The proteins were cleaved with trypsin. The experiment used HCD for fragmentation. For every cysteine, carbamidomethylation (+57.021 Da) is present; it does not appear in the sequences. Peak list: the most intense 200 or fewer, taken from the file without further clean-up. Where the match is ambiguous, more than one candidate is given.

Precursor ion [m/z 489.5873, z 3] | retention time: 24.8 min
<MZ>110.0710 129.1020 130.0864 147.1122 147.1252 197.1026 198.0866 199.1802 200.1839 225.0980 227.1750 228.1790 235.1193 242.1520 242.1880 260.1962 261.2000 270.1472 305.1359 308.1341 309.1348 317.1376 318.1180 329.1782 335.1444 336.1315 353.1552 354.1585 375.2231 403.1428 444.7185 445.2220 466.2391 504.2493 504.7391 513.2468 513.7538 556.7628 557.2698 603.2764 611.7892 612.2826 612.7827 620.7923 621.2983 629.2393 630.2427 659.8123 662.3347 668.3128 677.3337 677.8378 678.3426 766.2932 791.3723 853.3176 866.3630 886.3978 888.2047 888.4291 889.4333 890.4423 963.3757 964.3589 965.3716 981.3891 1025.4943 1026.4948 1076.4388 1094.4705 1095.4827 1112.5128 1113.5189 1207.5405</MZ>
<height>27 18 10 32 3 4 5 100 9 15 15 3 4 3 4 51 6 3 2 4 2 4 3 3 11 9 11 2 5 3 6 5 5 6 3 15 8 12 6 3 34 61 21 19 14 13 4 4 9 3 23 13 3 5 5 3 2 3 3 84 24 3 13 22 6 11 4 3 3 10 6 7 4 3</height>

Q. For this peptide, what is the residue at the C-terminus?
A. K (lysine).

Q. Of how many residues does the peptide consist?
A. A total of 13 residues.

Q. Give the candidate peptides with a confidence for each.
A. LIQSHPESAEDLK, almost certain, 99%

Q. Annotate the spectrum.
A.
  110.0710 Imm-H
  129.1020 y1-H2O
  130.0864 y1-NH3
  147.1122 y1
  197.1026 internal SH-CO
  199.1802 a2
  200.1839 a2 iso1
  225.0980 internal SH
  227.1750 b2
  228.1790 b2 iso1
  235.1193 internal HP
  242.1880 y2-H2O
  260.1962 y2
  261.2000 y2 iso1
  329.1782 internal IQS
  335.1444 internal QSH-H2O
  353.1552 internal QSH
  354.1585 internal QSH iso1
  375.2231 y3
  403.1428 internal SAED
  444.7185 y8++
  445.2220 y8++ iso1
  466.2391 internal IQSH
  504.7391 y9-NH3++
  513.2468 y9++
  556.7628 y10++
  557.2698 y10++ iso1
  611.7892 y11-H2O++
  612.2826 y11-NH3++
  612.7827 y11-NH3++ iso1
  620.7923 y11++
  621.2983 y11++ iso1
  629.2393 internal PESAED
  630.2427 internal PESAED iso1
  662.3347 y6
  677.3337 y12++
  677.8378 y12++ iso1
  678.3426 y12++ iso2
  791.3723 y7
  888.4291 y8
  889.4333 y8 iso1
  890.4423 y8 iso2
  1025.4943 y9
  1026.4948 y9 iso1
  1112.5128 y10
  1113.5189 y10 iso1

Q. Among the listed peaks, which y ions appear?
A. y1, y2, y3, y6, y7, y8, y9, y10, y11 and y12.

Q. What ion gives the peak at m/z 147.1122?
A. The m/z 147.1122 peak is y1, meaning the last residue (K), charge 1+.

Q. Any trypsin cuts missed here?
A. Zero missed sites.

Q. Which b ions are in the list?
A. b2.